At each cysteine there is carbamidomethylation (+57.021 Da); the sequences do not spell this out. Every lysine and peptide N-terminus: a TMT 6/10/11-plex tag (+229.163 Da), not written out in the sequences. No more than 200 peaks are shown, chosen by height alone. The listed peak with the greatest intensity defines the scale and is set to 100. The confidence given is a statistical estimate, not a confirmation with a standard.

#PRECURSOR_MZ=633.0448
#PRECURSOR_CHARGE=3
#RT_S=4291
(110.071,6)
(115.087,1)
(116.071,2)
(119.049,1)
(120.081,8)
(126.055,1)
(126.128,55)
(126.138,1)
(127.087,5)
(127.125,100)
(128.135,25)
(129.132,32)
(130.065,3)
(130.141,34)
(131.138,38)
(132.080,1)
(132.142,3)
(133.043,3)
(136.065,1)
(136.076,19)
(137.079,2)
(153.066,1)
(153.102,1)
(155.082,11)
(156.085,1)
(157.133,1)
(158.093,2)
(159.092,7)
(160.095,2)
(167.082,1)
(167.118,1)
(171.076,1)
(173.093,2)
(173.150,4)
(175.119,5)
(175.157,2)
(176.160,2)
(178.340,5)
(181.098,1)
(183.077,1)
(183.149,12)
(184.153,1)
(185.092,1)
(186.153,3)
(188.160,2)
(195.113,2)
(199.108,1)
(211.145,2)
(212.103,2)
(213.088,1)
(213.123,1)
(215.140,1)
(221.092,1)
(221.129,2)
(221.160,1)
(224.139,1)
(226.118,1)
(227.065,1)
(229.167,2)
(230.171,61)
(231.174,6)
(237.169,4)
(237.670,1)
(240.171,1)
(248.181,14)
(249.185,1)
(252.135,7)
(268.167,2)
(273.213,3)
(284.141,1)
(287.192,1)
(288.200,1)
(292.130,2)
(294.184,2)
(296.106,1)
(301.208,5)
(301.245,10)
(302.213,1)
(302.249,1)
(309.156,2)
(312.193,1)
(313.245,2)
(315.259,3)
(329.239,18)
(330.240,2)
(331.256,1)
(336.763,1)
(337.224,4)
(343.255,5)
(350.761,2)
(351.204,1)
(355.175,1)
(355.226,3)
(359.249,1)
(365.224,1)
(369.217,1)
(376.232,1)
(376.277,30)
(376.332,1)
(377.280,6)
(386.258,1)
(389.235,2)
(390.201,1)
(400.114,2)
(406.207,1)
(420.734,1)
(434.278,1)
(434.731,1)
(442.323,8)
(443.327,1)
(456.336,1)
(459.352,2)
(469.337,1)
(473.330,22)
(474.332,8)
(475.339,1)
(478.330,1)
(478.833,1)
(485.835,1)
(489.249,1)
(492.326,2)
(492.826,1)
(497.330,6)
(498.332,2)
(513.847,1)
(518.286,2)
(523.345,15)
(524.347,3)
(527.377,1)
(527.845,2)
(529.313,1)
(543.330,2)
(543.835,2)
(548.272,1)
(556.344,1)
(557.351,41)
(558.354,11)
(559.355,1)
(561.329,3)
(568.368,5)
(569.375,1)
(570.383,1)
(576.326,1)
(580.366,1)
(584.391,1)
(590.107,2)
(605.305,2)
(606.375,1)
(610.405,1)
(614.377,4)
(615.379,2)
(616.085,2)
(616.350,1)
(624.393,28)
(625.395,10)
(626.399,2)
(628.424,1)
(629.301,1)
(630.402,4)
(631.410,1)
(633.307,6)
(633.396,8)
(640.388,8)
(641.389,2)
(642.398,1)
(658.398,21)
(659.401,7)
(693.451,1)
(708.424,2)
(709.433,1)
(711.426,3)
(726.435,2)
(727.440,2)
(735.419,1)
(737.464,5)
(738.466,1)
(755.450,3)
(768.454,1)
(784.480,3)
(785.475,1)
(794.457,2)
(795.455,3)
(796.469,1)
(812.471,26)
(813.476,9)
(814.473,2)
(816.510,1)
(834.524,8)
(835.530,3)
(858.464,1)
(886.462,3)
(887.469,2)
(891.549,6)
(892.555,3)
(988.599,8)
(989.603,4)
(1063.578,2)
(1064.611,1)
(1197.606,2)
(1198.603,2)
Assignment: VLDTPGPPGPITFK
Confidence in the match: 0.99
Mods: only the fixed ones; Calculated monoisotopic mass: 1896.1126 Da; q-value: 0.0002; Taxon: Homo sapiens
Ions assigned:
| m/z | ion |
|---|---|
| 376.277 | y1 |
| 523.345 | y2 |
| 624.393 | y3 |
| 834.524 | y5 |
| 891.549 | y6 |
| 988.599 | y7 |
| 543.330 | y8^2 |
| 329.239 | b1 |
| 442.323 | b2 |
| 557.351 | b3 |
| 658.398 | b4 |
| 755.450 | b5 |
| 812.471 | b6 |
| 359.249 | y1-17 |
| 606.375 | y3-18 |
| 816.510 | y5-18 |
| 640.388 | b4-18 |
| 794.457 | b6-18 |
| 301.245 | a1 |
| 630.402 | a4 |
| 784.480 | a6 |
| 127.087 | internal PG-28 |
| 155.082 | internal PG |
| 167.118 | internal PP-28 |
| 181.098 | internal TP-18 |
| 183.149 | internal PI-28 |
| 195.113 | internal PP |
| 199.108 | internal TP |
| 211.145 | internal PI |
| 215.140 | internal IT |
| 252.135 | internal PGP |
| 268.167 | internal GPI |
| 294.184 | internal PIT-18 |
| 309.156 | internal GPPG |
| 312.193 | internal PIT |
| 406.207 | internal PGPPG |
| 120.081 | F immonium |
| 230.171 | whole tag |
| 126.128 | reporter |
| 127.125 | reporter |
| 128.135 | reporter |
| 129.132 | reporter |
| 130.141 | reporter |
| 131.138 | reporter |
| 132.142 | reporter M+1 |
| 156.085 | internal PG M+1 |
| 184.153 | internal PI-28 M+1 |
| 231.174 | whole tag M+1 |
| 302.249 | a1 M+1 |
| 330.240 | b1 M+1 |
| 377.280 | y1 M+1 |
| 443.327 | b2 M+1 |
| 524.347 | y2 M+1 |
| 543.835 | y8^2 M+1 |
| 558.354 | b3 M+1 |
| 559.355 | b3 M+2 |
| 625.395 | y3 M+1 |
| 626.399 | y3 M+2 |
| 631.410 | a4 M+1 |
| 641.389 | b4-18 M+1 |
| 642.398 | b4-18 M+2 |
| 659.401 | b4 M+1 |
| 813.476 | b6 M+1 |
| 814.473 | b6 M+2 |
| 835.530 | y5 M+1 |
| 892.555 | y6 M+1 |
| 989.603 | y7 M+1 |

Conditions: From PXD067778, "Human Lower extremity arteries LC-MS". Sampled organism(s): Homo sapiens. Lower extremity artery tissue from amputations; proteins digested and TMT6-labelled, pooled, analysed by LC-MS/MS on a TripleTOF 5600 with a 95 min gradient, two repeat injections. Experimental condition: material: lower extremity artery. The digestion used trypsin. These are HCD spectra acquired on TripleTOF 5600.